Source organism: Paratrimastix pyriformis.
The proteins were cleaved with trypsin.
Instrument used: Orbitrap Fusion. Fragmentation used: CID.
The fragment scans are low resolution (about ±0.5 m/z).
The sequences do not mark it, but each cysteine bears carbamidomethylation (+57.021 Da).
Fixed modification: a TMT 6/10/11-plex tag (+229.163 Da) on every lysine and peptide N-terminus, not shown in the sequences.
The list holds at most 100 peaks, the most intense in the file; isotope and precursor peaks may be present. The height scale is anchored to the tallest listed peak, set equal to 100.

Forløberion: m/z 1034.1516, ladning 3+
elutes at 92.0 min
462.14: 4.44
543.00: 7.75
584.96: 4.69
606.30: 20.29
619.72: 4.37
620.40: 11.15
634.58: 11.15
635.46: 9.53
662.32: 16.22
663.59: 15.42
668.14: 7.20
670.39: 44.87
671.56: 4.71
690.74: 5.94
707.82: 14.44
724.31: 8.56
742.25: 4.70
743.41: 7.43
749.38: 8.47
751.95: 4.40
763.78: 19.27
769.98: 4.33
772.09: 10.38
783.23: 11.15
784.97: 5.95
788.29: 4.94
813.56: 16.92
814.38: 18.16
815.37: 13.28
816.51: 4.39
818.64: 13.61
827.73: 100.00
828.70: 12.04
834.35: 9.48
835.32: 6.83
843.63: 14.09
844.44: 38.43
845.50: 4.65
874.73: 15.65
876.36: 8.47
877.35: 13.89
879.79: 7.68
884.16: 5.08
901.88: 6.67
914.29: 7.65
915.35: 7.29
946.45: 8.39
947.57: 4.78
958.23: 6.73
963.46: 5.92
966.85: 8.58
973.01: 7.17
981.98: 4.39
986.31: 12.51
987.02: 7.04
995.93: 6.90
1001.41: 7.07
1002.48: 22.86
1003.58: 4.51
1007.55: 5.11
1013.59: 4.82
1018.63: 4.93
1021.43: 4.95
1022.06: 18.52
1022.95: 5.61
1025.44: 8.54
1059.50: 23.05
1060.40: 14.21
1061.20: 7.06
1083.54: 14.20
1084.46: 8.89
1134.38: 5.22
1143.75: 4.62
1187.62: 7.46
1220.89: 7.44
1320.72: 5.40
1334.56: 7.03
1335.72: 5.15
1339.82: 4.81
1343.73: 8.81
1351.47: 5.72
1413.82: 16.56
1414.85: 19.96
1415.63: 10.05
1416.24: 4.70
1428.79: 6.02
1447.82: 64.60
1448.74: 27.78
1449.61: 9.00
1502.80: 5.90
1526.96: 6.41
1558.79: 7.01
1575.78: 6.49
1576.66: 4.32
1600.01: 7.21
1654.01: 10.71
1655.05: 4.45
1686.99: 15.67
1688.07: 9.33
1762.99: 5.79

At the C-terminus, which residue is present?
Arginine, i.e. R.

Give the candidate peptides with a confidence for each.
YVQYYHQGAWQPYQGPAGDAESEAR
Confidence in the match: almost certain, 99%

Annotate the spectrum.
y22 3+ or b11 2+: 827.73
y14: 1447.82
b9 2+: 670.39
y14 M+1: 1448.74
y11: 1059.50
y10: 1002.48
b7 2+: 606.30
y6: 662.32
y11 M+1: 1060.40
b6: 1083.54
b3: 620.40
y8: 834.35
b6 M+1: 1084.46
y14 2+: 724.31
b12 2+: 876.36
b5: 946.45
y12: 1187.62
y15: 1575.78
b14 2+: 1021.43
y15 2+: 788.29
b9: 1339.82
b5 M+1: 947.57
y10 M+1: 1003.58
y15 M+1: 1576.66